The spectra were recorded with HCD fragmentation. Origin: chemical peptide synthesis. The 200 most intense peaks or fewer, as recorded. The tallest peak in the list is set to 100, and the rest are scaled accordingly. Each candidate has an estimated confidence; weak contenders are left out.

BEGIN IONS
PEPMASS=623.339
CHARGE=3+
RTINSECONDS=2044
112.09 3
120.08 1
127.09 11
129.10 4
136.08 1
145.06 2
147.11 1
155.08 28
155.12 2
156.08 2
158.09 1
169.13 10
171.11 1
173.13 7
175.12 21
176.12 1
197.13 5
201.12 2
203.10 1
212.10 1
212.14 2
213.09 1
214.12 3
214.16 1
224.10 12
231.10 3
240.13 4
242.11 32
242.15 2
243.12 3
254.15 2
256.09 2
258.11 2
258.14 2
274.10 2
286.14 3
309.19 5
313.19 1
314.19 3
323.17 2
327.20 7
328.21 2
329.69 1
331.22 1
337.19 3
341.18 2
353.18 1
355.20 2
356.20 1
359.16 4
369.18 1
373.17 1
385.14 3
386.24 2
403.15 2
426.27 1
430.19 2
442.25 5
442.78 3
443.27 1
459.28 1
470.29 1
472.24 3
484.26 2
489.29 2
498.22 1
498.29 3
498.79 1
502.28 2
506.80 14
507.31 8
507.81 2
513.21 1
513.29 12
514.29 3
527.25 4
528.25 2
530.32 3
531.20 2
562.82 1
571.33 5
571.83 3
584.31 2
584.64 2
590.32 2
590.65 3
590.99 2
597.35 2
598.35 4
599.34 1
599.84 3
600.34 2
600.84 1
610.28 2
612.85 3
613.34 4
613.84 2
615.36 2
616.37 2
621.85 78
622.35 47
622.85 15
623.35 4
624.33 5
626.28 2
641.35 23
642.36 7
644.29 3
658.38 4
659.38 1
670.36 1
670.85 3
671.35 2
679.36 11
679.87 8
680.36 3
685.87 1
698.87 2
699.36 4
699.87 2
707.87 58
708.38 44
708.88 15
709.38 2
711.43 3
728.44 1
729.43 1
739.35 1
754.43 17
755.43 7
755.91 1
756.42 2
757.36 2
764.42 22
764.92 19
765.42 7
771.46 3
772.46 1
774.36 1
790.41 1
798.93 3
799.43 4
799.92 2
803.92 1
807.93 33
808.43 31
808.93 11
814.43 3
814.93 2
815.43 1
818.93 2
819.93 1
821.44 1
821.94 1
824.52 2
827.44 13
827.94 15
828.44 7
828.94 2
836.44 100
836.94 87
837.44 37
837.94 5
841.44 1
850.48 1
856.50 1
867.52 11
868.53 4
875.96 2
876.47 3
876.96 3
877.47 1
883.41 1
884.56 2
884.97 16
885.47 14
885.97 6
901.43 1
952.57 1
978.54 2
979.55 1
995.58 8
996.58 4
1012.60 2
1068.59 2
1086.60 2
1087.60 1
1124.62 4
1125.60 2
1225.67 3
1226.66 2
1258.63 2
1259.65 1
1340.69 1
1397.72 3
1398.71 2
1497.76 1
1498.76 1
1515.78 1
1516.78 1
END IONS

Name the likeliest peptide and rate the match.
VPGSLGDTEQLIQAQRR (prob. 99%)

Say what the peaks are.
m/z 175.12: y1
m/z 331.22: y2
m/z 459.28: y3
m/z 530.32: y4
m/z 658.38: y5
m/z 329.69: y5^2
m/z 771.46: y6
m/z 386.24: y6^2
m/z 442.78: y7^2
m/z 1012.60: y8
m/z 506.80: y8^2
m/z 571.33: y9^2
m/z 679.36: y11^2
m/z 707.87: y12^2
m/z 764.42: y13^2
m/z 807.93: y14^2
m/z 836.44: y15^2
m/z 884.97: y16^2
m/z 590.32: y16^3
m/z 197.13: b2
m/z 254.15: b3
m/z 341.18: b4
m/z 158.09: y1-NH3
m/z 314.19: y2-NH3
m/z 442.25: y3-NH3
m/z 513.29: y4-NH3
m/z 641.35: y5-NH3
m/z 754.43: y6-NH3
m/z 867.52: y7-NH3
m/z 995.58: y8-NH3
m/z 498.29: y8-NH3^2
m/z 1124.62: y9-NH3
m/z 1225.67: y10-NH3
m/z 612.85: y10-H2O^2
m/z 1340.69: y11-NH3
m/z 670.36: y11-H2O^2
m/z 670.85: y11-NH3^2
m/z 1397.72: y12-NH3
m/z 698.87: y12-H2O^2
m/z 699.36: y12-NH3^2
m/z 755.91: y13-NH3^2
m/z 798.93: y14-H2O^2
m/z 799.43: y14-NH3^2
m/z 827.44: y15-H2O^2
m/z 827.94: y15-NH3^2
m/z 875.96: y16-H2O^2
m/z 323.17: b4-H2O
m/z 169.13: a2
m/z 313.19: a4
m/z 127.09: internal PG-CO
m/z 145.06: internal GS
m/z 155.08: internal PG
m/z 171.11: internal LG
m/z 173.13: internal SL-CO
m/z 201.12: internal SL
m/z 203.10: internal TE-CO
m/z 213.09: internal TE-H2O
m/z 214.16: internal QL-CO
m/z 224.10: internal PGS-H2O
m/z 231.10: internal TE
m/z 242.11: internal PGS
m/z 242.15: internal QL
m/z 256.09: internal GDT-H2O
m/z 258.11: internal EQ
m/z 274.10: internal GDT
m/z 286.14: internal LGD
m/z 355.20: internal PGSL
m/z 356.20: internal AQR
m/z 359.16: internal TEQ
m/z 373.17: internal SLGD
m/z 403.15: internal GDTE
m/z 426.27: internal LIQA
m/z 472.24: internal TEQL
m/z 484.26: internal QAQR
m/z 527.25: internal PGSLGD
m/z 112.09: imm. R-NH3
m/z 156.08: internal PG+i
m/z 176.12: y1+i
m/z 243.12: internal PGS+i
m/z 498.79: y8-NH3^2+i
m/z 507.31: y8^2+i
m/z 507.81: y8^2+2i
m/z 514.29: y4-NH3+i
m/z 528.25: internal PGSLGD+i
m/z 571.83: y9^2+i
m/z 590.65: y16^3+i
m/z 590.99: y16^3+2i
m/z 613.34: y10-H2O^2+i
m/z 613.84: y10-H2O^2+2i
m/z 642.36: y5-NH3+i
m/z 659.38: y5+i
m/z 671.35: y11-NH3^2+i
m/z 679.87: y11^2+i
m/z 680.36: y11^2+2i
m/z 699.87: y12-NH3^2+i
m/z 708.38: y12^2+i
m/z 708.88: y12^2+2i
m/z 709.38: y12^2+3i
m/z 755.43: y6-NH3+i
m/z 764.92: y13^2+i
m/z 765.42: y13^2+2i
m/z 772.46: y6+i
m/z 799.92: y14-NH3^2+i
m/z 808.43: y14^2+i
m/z 808.93: y14^2+2i
m/z 828.44: y15-NH3^2+i
m/z 828.94: y15-NH3^2+2i
m/z 836.94: y15^2+i
m/z 837.44: y15^2+2i
m/z 837.94: y15^2+3i
m/z 868.53: y7-NH3+i
m/z 876.47: y16-H2O^2+i
m/z 876.96: y16-H2O^2+2i
m/z 877.47: y16-H2O^2+3i
m/z 885.47: y16^2+i
m/z 885.97: y16^2+2i
m/z 996.58: y8-NH3+i